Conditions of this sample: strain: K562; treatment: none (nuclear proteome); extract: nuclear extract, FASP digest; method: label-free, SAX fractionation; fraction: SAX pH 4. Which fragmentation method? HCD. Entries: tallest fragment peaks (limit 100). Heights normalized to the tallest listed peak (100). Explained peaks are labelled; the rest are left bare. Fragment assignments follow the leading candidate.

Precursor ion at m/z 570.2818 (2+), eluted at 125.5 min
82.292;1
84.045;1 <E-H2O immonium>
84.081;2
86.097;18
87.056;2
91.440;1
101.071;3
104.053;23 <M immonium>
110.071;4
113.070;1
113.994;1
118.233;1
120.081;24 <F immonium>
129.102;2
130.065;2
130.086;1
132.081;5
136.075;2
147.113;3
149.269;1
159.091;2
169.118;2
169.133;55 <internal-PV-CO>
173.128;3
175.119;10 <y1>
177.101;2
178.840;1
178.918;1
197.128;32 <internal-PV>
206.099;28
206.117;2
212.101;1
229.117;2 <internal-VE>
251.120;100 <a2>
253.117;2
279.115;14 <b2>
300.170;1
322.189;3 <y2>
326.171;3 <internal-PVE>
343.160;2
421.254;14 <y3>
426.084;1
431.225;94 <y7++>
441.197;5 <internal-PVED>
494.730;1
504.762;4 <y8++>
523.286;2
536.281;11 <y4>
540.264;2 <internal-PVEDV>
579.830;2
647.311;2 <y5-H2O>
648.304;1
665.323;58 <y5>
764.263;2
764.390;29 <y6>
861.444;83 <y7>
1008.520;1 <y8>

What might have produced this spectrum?
MFPVEDVFR [99%]

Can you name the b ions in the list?
b2.

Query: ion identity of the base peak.
Ion a2 is the peak at m/z 251.120: the first 2 residues (MF), charge 1+, minus CO.

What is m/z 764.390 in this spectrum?
The identity of the m/z 764.390 peak is y6: the last 6 residues (VEDVFR), charge 1+.